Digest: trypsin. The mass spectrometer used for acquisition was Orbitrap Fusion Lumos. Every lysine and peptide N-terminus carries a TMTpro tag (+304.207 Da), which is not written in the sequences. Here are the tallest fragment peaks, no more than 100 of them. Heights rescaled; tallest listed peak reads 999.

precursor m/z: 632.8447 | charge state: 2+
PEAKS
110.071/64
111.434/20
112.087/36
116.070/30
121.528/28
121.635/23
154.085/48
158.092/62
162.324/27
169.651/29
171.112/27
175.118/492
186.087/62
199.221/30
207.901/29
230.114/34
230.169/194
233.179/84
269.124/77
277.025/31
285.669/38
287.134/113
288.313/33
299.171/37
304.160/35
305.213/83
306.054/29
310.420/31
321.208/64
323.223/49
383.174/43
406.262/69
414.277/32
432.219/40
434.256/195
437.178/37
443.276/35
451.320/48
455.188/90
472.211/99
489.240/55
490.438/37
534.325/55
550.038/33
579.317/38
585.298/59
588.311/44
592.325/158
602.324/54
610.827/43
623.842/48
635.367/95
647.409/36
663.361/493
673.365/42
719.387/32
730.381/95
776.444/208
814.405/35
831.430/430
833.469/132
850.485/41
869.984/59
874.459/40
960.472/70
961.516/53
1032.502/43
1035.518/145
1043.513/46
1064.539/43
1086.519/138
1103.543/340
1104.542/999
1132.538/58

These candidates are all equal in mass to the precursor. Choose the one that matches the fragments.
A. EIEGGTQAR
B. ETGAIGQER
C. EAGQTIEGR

B, peptide ETGAIGQER.

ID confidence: 99%
What each peak is: 112.087 is Imm-R-NH3; 158.092 is y1-NH3; 171.112 is int(IG); 175.118 is y1; 186.087 is int(GQ); 230.114 is int(TGA); 287.134 is y2-NH3; 299.171 is int(IGQ); 304.160 is y2; 305.213 is cleaved tag; 406.262 is a1; 432.219 is y3; 434.256 is b1; 472.211 is y4-NH3; 489.240 is y4; 585.298 is y5-NH3; 592.325 is b3; 602.324 is y5; 623.842 is p-H2O^2+; 635.367 is a4; 663.361 is b4; 673.365 is y6; 730.381 is y7; 776.444 is b5; 814.405 is y8-NH3; 831.430 is y8; 833.469 is b6; 961.516 is b7